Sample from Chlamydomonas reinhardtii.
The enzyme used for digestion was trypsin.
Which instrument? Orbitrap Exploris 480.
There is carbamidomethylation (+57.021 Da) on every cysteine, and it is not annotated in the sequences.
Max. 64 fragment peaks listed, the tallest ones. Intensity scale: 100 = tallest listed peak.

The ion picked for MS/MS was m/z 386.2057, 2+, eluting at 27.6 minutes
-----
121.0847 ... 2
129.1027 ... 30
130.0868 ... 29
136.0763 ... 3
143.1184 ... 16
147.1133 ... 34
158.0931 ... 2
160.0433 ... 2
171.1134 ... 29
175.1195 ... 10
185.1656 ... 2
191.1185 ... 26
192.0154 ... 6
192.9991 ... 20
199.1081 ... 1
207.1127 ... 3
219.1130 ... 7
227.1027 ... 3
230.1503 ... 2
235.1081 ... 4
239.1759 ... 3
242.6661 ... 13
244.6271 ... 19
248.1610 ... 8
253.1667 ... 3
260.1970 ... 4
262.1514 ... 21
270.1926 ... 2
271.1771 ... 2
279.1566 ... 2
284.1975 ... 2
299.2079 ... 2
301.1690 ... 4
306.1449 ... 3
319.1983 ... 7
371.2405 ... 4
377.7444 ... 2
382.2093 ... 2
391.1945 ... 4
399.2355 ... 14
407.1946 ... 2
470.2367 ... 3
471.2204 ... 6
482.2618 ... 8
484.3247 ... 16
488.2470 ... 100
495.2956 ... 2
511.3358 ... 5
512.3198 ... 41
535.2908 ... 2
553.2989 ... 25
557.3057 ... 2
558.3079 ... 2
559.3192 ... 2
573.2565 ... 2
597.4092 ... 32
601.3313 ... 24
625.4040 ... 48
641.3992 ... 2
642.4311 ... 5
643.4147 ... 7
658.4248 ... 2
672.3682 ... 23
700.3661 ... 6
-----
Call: AFAYATK, probability 99%
Modified residues: none; Mass error: +0.7 ppm; Cleavages seen: 6 of 6; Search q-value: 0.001; Neutral mass: 770.397 Da; Peptide ends: one end was not made by the enzyme; Residues whose order the peaks leave open: none
Annotation: 129.1027 -> y1-H2O; 130.0868 -> y1-NH3; 136.0763 -> Imm-Y; 147.1133 -> y1; 191.1185 -> a2; 219.1130 -> b2; 230.1503 -> y2-H2O; 248.1610 -> y2; 306.1449 -> internal AYA; 319.1983 -> y3; 407.1946 -> internal AYAT; 482.2618 -> y4; 535.2908 -> y5-H2O; 553.2989 -> y5; 700.3661 -> y6